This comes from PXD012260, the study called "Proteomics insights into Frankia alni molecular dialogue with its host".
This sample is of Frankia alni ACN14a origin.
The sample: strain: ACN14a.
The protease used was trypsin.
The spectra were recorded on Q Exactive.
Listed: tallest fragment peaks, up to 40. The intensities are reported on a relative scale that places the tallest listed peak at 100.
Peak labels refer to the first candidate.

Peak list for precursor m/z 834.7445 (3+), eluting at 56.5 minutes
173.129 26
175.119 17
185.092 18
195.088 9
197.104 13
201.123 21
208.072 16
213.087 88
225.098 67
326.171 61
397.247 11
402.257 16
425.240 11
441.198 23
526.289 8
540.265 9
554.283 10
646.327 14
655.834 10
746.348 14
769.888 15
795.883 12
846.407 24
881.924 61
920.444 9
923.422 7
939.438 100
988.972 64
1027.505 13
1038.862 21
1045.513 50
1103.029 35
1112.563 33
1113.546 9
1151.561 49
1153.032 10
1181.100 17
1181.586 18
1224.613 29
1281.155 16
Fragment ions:
175.119 → y1+ +R
402.257 → y3+ +AR
646.327 → y5+ +ED
746.348 → y12++
795.883 → y13++ +V
846.407 → y14++ +T
881.924 → y15++ +A
939.438 → y16++ +D
988.972 → y17++ +V
1045.513 → y18++ +L
1103.029 → y19++ +D
1151.561 → y20++ +P
201.123 → b2+ +VT
526.289 → b5+ +PDL
173.129 → a2+
185.092 → PD-CO internal
213.087 → PD internal
326.171 → PDL internal
425.240 → PDLV internal
540.265 → PDLVD internal
Peptide call: VTPDLVDATVFYTVYGDEDARR - confident
Monoisotopic mass: 2501.2074 Da
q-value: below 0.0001
From protein: Ribosome-binding factor A (rbfA, Q0RDS6)
Taxon: Frankia alni
Stretches of unproven order: V1-T2, F11-D17, E18-D19, A20-R21